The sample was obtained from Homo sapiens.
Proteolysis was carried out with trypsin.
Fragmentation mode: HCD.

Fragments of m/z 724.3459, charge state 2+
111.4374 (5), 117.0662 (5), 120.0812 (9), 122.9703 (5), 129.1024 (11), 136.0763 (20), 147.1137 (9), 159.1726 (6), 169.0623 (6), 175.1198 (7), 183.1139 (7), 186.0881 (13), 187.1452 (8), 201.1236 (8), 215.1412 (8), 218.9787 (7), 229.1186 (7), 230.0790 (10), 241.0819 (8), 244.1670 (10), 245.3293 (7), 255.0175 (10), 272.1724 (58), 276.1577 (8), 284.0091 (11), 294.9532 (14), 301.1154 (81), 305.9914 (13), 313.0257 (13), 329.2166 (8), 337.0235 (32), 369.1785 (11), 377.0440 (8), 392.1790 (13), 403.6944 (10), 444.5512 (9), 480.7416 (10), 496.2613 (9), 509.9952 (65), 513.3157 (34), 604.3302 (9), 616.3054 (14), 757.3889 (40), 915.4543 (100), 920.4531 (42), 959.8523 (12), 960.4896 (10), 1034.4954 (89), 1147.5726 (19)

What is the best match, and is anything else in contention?
ANDINYQ[+0.9840]DQIPR - secure

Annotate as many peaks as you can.
- 136.0763: Y immonium
- 169.0623: b2-NH3
- 175.1198: y1
- 186.0881: b2
- 201.1236: internal DI-CO
- 229.1186: internal DI
- 230.0790: internal ND
- 272.1724: y2
- 301.1154: b3
- 513.3157: y4
- 757.3889: y6
- 920.4531: y7
- 1034.4954: y8
- 1147.5726: y9